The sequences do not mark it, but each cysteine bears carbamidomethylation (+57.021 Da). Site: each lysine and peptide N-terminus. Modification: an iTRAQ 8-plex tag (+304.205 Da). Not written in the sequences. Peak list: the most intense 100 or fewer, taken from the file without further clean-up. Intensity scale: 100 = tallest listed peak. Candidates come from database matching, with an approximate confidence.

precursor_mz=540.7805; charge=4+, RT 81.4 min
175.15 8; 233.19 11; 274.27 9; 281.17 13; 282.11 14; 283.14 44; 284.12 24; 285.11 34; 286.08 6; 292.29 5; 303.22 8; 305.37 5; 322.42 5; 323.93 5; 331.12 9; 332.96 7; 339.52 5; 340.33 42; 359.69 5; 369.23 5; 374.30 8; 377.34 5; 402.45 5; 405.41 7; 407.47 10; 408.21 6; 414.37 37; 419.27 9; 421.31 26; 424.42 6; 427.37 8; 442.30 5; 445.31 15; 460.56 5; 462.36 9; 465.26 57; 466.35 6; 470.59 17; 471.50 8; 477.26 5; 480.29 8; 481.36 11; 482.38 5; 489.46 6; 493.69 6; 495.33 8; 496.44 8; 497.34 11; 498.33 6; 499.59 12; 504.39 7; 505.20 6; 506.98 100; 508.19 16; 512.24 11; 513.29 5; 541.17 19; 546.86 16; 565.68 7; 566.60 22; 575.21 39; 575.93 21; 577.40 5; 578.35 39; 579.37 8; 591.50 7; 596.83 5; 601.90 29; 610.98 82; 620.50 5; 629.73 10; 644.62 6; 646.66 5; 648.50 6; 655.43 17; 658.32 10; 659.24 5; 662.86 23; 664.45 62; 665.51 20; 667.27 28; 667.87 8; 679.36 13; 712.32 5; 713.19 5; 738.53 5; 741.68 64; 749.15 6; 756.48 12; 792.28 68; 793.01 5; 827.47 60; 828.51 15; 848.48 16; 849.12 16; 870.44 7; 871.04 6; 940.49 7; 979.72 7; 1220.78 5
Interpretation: CITGDQLGALYQDFVR (confidence 99%)
PTMs: only the fixed ones
Calculated mass: 2159.0988 Da
Matched intensity: 52%
Bonds covered: 13 of 15
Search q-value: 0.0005
From protein: Gamma-enolase (Eno2, P07323)
Ions assigned: y1 at 175.15, b1 2+ at 233.19, y2 at 274.27, b3 2+ at 340.33, y6 2+ at 414.37, y3 at 421.31, b1 at 465.26, b1 isotope at 466.35, y8-H2O 2+ at 497.34, b7 2+ at 546.86, b8 2+ at 575.21, b2 at 578.35, b2 isotope at 579.37, y10 2+ at 591.50, b9-H2O 2+ at 601.90, b9 2+ at 610.98, y11 2+ at 655.43, y5 at 664.45, y5 isotope at 665.51, b10 2+ at 667.27, b3 at 679.36, y13 2+ at 741.68, y14 2+ at 792.28, y6 at 827.47, y6 isotope at 828.51, y15 2+ at 848.48, b13 2+ at 870.44, y7 at 940.49, b9 at 1220.78

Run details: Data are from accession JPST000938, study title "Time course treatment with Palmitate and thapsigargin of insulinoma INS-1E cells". Taxon: Rattus rattus. Experimental condition: material: INS-1E insulinoma cells; strain: INS-1E. The proteins underwent trypsin digestion. Acquired on LTQ Orbitrap Velos with CID. Fragments were measured at unit resolution, so match them within 0.5 m/z.